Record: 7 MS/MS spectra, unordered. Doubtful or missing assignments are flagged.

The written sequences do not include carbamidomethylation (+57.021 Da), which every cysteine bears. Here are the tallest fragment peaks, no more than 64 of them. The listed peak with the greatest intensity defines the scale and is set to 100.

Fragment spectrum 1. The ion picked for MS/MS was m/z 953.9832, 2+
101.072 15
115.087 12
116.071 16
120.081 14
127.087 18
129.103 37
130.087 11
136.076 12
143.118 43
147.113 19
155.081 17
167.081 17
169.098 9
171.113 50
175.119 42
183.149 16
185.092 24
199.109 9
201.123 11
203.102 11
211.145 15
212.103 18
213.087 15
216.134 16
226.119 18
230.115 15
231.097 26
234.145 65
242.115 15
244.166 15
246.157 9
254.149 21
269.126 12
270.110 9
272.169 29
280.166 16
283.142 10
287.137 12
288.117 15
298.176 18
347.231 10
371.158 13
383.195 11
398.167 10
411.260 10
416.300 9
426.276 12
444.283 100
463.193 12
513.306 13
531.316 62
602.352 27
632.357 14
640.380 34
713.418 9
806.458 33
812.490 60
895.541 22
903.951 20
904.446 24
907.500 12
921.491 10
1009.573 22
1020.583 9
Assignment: AVTEGTQLNT(+79.97)PLASPLSK, probability 95%
Monoisotopic mass: 1905.9449 Da
Precursor neutral mass: 1905.952 Da
Annotation:
immonium Q: 101.072
y1-H2O: 129.103
y1-NH3: 130.087
a2: 143.118
y1: 147.113
int. SP-H2O: 167.081
b2: 171.113
int. PL-CO: 183.149
int. SP: 185.092
int. VT: 201.123
int. TE-CO: 203.102
int. PL: 211.145
int. TQ-H2O: 212.103
int. TE-H2O: 213.087
y2-H2O: 216.134
int. TQ: 230.115
int. TE: 231.097
y2: 234.145
a3: 244.166
b3-H2O: 254.149
int. GTQ-H2O: 269.126
int. TEG-H2O: 270.110
int. SPL-H2O: 280.166
int. GTQ: 287.137
int. TEG: 288.117
int. SPL: 298.176
y3: 347.231
b4-H2O: 383.195
y4-H2O: 426.276
y4: 444.283
int. T(+79.97)PLA: 463.193
y5-H2O: 513.306
y5: 531.316
y6: 602.352
y8: 812.490
y10-H3PO4: 1009.573

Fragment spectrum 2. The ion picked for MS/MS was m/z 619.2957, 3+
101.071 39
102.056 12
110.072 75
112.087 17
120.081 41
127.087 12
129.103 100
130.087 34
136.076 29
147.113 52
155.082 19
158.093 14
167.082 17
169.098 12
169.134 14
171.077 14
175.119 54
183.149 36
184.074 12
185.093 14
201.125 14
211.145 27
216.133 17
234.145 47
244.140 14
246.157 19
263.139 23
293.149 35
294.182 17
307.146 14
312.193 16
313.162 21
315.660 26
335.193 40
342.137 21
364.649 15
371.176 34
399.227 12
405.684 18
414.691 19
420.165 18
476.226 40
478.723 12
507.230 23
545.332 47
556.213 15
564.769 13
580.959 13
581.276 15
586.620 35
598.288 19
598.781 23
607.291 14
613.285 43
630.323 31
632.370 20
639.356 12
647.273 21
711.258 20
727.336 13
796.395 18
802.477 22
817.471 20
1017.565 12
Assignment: RSS(+79.97)YHQSQGLSPLTSK, probability 85%; RS(+79.97)SYHQSQGLSPLTSK, probability 15%
Monoisotopic mass: 1854.8625 Da
Precursor neutral mass: 1854.865 Da
Annotation (best match):
immonium Q: 101.071
immonium H: 110.072
immonium R-NH3: 112.087
y1-H2O: 129.103
y1-NH3: 130.087
immonium Y: 136.076
y1: 147.113
int. SP-H2O: 167.082
int. PL-CO: 183.149
int. SP: 185.093
int. LS: 201.125
int. PL: 211.145
y2-H2O: 216.133
y2: 234.145
b2: 244.140
int. PLT-H2O: 294.182
b5-H3PO4(2+): 307.146
int. PLT: 312.193
b3-H3PO4: 313.162
y3: 335.193
b6-H3PO4(2+): 371.176
int. SPLT: 399.227
b7-H3PO4(2+): 414.691
b6(2+): 420.165
b4-H3PO4: 476.226
b8-H3PO4(2+): 478.723
b9-H3PO4(2+): 507.230
y5: 545.332
b9(2+): 556.213
b11-H3PO4(2+): 607.291
p-H2O(3+): 613.285
y6: 632.370
b11-H2O(2+): 647.273
b5: 711.258
y8: 802.477
y10: 1017.565

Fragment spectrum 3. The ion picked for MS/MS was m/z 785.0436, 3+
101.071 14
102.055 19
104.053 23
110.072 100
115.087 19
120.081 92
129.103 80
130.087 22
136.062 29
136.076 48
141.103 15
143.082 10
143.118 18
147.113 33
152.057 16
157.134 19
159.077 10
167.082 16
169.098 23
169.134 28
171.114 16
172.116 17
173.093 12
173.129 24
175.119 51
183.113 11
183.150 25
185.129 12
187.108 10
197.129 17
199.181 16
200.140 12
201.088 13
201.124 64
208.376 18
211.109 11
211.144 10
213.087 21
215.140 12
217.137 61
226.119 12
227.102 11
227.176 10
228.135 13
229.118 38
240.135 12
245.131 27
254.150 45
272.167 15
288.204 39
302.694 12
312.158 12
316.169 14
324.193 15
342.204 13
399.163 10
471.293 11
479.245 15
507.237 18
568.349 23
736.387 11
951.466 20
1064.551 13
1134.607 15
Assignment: MLAVTSQYSHEPYDYPPNIK, probability 90%
Monoisotopic mass: 2352.1096 Da
Precursor neutral mass: 2352.109 Da
Annotation:
immonium Q: 101.071
immonium E: 102.055
immonium M: 104.053
immonium H: 110.072
y1-H2O: 129.103
y1-NH3: 130.087
immonium Y: 136.076
y1: 147.113
a2: 217.137
b2: 245.131
b3: 316.169
y4: 471.293
y5: 568.349

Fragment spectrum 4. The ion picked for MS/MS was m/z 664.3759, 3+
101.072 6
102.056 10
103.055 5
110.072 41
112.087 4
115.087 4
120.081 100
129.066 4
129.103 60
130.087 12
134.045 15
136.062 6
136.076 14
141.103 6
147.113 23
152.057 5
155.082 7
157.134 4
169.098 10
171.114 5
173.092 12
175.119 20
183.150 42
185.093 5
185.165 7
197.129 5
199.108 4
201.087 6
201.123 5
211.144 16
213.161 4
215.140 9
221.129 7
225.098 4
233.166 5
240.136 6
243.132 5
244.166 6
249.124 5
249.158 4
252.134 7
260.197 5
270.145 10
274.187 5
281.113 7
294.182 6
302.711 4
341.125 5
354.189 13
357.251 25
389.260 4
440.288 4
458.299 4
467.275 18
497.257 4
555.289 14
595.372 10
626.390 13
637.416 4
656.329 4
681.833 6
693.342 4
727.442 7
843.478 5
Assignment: RNT(+79.97)IKPITFLTPATPLK, probability 98%
Monoisotopic mass: 1990.1016 Da
Precursor neutral mass: 1990.106 Da
Annotation:
immonium R-NH3: 112.087
immonium F: 120.081
y1-H2O: 129.103
y1-NH3: 130.087
y1: 147.113
int. TPA-H2O: 252.134
y2: 260.197
int. TPA: 270.145
b3-H3PO4: 354.189
y3: 357.251
y4-H2O: 440.288
y4: 458.299
b4-H3PO4: 467.275
b5-H3PO4: 595.372
y6: 626.390
b5: 693.342
y7: 727.442

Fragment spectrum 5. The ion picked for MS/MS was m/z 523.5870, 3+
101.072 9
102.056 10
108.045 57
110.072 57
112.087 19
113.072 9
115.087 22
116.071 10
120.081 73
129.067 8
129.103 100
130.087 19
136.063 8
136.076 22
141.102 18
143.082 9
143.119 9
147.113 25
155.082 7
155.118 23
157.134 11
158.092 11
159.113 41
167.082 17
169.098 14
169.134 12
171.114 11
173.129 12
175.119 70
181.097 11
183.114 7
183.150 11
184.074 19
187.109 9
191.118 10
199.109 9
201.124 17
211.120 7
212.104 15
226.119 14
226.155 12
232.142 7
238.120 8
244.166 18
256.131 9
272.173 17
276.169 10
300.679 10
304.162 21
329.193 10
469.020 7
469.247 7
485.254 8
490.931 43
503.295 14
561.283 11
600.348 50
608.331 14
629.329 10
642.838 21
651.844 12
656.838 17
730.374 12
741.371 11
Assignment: SVS(+79.97)GSGKRPTVEER, probability 60%; S(+79.97)VSGSGKRPTVEER, probability 25%
Precursor neutral mass: 1567.739 Da
Annotation (best match):
immonium E: 102.056
immonium R-NH3: 112.087
y1-NH3: 158.092
a2: 159.113
b2-H2O: 169.098
y1: 175.119
b2: 187.109
b3-H3PO4: 256.131
y2: 304.162
p-H3PO4(3+): 490.931
y11(2+): 608.331
y12-H3PO4(2+): 642.838
y6: 730.374
y13(2+): 741.371

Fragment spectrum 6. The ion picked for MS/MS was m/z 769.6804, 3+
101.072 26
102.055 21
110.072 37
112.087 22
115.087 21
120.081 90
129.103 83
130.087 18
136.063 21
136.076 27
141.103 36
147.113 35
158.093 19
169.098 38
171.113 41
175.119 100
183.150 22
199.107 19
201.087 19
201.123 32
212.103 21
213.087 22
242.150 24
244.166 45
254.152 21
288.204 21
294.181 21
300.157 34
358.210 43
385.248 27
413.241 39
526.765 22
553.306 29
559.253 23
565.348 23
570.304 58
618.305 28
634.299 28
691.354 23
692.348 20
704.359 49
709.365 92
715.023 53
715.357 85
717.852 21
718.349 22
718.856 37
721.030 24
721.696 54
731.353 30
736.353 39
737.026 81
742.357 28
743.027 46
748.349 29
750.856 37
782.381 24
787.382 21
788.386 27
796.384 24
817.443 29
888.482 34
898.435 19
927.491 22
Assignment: APIDRSS(+79.97)PTWGGRPDQPM(+15.99)SR, probability 80%; APIDRS(+79.97)SPTWGGRPDQPM(+15.99)SR, probability 10%
Precursor neutral mass: 2306.019 Da
Annotation (best match):
immonium Q: 101.072
immonium R-NH3: 112.087
a2: 141.103
y1-NH3: 158.093
b2: 169.098
y1: 175.119
b5: 553.306
y5-CH4SO: 570.304
y5: 634.299
b7-H3PO4: 709.365
y13-CH4SO(2+): 718.856
p-H3PO4(3+): 737.026
p-CH4SO(3+): 748.349
y13(2+): 750.856
y7-CH4SO: 782.381
b15-H3PO4(2+): 788.386

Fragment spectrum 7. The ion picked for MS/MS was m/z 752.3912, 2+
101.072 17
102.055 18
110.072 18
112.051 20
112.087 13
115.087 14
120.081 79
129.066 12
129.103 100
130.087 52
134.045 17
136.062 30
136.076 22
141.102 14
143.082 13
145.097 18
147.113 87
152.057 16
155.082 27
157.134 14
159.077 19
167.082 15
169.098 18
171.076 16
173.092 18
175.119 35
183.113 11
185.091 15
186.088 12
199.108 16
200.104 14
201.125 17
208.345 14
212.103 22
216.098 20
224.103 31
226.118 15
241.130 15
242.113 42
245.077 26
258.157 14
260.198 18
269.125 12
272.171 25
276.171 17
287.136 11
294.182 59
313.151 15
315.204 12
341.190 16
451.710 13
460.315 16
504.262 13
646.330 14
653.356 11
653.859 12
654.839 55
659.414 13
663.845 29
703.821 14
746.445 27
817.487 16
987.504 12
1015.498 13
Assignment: ATSAGANNASAQSLLK, probability 90%
Monoisotopic mass: 1502.7689 Da
Precursor neutral mass: 1502.768 Da
Annotation:
immonium Q: 101.072
y1-H2O: 129.103
y1-NH3: 130.087
a2: 145.097
y1: 147.113
b2-H2O: 155.082
b2: 173.092
int. AGA: 200.104
int. SAG: 216.098
b3-H2O: 242.113
y2: 260.198
int. SAQ-H2O: 269.125
int. SAQ: 287.136
b4-H2O: 313.151
y4: 460.315
y6: 659.414
y7: 746.445
y8: 817.487

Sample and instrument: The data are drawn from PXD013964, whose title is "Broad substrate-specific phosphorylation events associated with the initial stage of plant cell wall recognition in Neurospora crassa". Sampled organism(s): Neurospora crassa. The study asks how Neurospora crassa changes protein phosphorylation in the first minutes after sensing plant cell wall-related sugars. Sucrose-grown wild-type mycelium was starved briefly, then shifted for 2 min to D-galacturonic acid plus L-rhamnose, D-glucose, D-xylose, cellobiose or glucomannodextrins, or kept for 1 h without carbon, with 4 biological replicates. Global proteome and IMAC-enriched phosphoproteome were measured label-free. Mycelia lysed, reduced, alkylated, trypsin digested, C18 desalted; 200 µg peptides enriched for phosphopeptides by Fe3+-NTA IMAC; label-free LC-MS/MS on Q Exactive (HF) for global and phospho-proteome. Digestion was done with trypsin.